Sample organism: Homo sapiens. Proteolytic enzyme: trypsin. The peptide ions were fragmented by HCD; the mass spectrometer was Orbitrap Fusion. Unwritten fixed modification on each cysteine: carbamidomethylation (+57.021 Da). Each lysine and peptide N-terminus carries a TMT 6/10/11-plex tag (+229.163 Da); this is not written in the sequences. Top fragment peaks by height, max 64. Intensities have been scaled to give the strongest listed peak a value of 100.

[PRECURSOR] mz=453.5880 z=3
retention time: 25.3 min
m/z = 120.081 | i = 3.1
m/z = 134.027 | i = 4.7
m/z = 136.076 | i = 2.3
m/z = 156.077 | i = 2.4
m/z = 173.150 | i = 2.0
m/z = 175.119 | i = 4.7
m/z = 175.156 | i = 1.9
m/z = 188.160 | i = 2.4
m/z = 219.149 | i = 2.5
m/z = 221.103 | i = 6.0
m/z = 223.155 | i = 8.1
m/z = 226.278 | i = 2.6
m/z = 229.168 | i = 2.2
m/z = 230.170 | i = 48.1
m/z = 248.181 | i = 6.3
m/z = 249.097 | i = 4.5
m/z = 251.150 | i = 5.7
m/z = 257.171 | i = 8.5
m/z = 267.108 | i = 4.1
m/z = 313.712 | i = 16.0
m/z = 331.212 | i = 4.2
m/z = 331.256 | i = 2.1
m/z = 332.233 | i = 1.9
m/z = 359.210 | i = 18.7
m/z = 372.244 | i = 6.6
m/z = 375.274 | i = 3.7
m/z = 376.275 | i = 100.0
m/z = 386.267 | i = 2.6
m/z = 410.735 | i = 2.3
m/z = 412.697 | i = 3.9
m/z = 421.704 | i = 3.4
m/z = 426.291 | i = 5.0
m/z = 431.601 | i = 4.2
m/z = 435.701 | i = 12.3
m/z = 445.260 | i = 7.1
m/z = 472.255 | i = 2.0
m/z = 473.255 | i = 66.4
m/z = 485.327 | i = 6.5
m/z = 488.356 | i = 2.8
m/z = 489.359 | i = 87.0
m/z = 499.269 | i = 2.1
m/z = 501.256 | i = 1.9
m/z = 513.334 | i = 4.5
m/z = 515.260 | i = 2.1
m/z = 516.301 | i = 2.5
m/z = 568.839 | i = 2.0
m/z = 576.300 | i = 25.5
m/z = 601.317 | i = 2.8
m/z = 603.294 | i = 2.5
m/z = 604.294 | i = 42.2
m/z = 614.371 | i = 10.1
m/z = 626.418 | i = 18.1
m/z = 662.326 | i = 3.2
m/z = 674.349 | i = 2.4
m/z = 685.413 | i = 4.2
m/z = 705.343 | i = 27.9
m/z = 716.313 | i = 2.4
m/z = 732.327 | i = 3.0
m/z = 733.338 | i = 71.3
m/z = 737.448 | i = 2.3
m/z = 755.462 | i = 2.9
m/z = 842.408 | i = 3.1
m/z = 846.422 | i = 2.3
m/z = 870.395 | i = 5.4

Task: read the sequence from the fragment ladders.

The precursor at m/z 453.5880 with charge 3+ has a neutral mass of 1357.742 Da.

Take water plus a proton (19.018) as the start and read the y series from the C-terminus:
y1 376.275: +357.257 = K(+229.16)
y2 489.359: +113.084 = L/I
y3 626.418: +137.059 = H
y4 755.462: +129.044 = E
MH+ exceeds the last y ion by 603.29, corresponding to a stretch that the mass alone does not identify

b ions: N-terminus first, starting mass one proton (1.007):
b1 359.210: +358.203 = E with the terminal +229.16
b2 473.255: +114.045 = N
b3 604.294: +131.039 = M
b4 733.338: +129.044 = E
b5 870.395: +137.057 = H
Last b ion to MH+ minus water: 470.34 = a mass that would fit K(+229.16) + L/I

Matched to ENMEHLK, 1357.743 Da calc. The steps do not tell L from I, so the letters chosen there are not shown by the ladders.

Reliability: secure, 98%
Fragment matches:
m/z 376.275: y1+
m/z 489.359: y2+
m/z 626.418: y3+
m/z 313.712: y3++
m/z 755.462: y4+
m/z 359.210: b1+
m/z 473.255: b2+
m/z 604.294: b3+
m/z 733.338: b4+
m/z 870.395: b5+
m/z 435.701: b5++
m/z 737.448: y4-H2O+
m/z 716.313: b4-NH3+
m/z 445.260: a2+
m/z 576.300: a3+
m/z 705.343: a4+
m/z 223.155: HL-CO internal
m/z 249.097: EH-H2O internal
m/z 251.150: HL internal
m/z 267.108: EH internal
m/z 230.170: intact tag